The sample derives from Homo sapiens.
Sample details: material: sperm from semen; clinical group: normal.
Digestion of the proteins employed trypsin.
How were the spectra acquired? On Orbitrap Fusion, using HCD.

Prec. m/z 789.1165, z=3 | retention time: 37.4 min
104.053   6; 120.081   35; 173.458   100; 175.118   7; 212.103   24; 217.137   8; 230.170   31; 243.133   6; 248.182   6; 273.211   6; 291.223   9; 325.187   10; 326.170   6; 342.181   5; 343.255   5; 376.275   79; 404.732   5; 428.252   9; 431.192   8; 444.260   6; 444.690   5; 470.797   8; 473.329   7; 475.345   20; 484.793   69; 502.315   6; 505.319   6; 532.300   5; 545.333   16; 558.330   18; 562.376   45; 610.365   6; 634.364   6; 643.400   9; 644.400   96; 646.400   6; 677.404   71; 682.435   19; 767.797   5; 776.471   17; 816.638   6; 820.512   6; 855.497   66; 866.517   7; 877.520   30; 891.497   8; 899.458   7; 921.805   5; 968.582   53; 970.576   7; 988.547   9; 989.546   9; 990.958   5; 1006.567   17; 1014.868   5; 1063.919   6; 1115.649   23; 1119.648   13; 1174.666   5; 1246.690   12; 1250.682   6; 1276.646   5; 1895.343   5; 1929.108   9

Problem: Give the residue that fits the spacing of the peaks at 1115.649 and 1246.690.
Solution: A difference of 131.041 is observed; it matches methionine (M), residue mass 131.040.

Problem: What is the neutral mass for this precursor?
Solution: It is 2364.328 Da, since (m/z − 1.00728) × 3 gives that value.

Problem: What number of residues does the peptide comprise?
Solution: Its length is 17 residues.

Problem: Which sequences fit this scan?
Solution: [TMT6plex]-LMAVPNLFMLETVDSVK[TMT6plex]
Assignment confidence: very high

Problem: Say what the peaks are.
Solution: [(376.275, "y1"), (475.345, "y2"), (562.376, "y3"), (677.404, "y4"), (776.471, "y5"), (877.520, "y6"), (1006.567, "y7"), (1119.648, "y8"), (1250.682, "y9"), (343.255, "b1"), (545.333, "b3"), (644.400, "b4"), (855.497, "b6"), (968.582, "b7"), (1115.649, "b8"), (1246.690, "b9"), (988.547, "y7-H2O"), (212.103, "internal PN"), (243.133, "internal LE"), (325.187, "internal PNL"), (104.053, "Imm-M"), (120.081, "Imm-F"), (230.170, "cleaved tag"), (989.546, "y7-H2O 13C")]